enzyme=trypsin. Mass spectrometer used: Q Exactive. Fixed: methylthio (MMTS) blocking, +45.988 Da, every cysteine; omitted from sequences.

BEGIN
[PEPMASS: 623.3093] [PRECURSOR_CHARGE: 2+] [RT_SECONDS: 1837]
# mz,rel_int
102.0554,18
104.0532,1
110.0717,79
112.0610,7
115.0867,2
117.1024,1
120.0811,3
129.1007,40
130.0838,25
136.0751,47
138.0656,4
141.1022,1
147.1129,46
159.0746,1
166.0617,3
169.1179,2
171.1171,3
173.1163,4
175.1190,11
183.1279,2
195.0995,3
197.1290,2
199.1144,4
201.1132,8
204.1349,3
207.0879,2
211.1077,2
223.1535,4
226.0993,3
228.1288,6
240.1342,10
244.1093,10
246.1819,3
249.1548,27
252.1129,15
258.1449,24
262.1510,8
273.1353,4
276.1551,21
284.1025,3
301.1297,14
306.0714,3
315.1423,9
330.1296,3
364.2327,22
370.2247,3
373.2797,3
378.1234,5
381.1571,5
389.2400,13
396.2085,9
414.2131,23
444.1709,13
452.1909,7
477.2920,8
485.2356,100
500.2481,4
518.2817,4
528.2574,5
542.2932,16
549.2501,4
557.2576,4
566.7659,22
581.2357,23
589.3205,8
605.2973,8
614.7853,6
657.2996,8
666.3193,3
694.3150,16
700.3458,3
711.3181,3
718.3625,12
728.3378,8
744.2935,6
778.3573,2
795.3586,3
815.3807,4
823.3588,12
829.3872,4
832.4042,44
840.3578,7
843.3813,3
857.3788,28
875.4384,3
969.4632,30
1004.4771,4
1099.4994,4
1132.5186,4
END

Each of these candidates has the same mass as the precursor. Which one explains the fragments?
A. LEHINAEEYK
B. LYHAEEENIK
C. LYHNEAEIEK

C, that is, LYHNEAEIEK.

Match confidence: high, 99%
Ions assigned: 102.0554 is immonium E, 110.0717 is immonium H, 129.1007 is y(1)-18, 130.0838 is y(1)-17, 136.0751 is immonium Y, 147.1129 is y(1), 258.1449 is y(2)-18, 273.1353 is int. YH-28, 276.1551 is y(2), 301.1297 is int. YH, 330.1296 is int. EAE, 389.2400 is y(3), 414.2131 is b(3), 444.1709 is int. NEAE, 452.1909 is int. HNEA, 485.2356 is y(8)(2+), 518.2817 is y(4), 528.2574 is b(4), 566.7659 is y(9)(2+), 589.3205 is y(5), 657.2996 is b(5), 700.3458 is y(6)-18, 718.3625 is y(6), 728.3378 is b(6), 815.3807 is y(7)-17, 829.3872 is a(7), 832.4042 is y(7), 840.3578 is b(7)-17, 857.3788 is b(7), 969.4632 is y(8), 1099.4994 is b(9), 1132.5186 is y(9)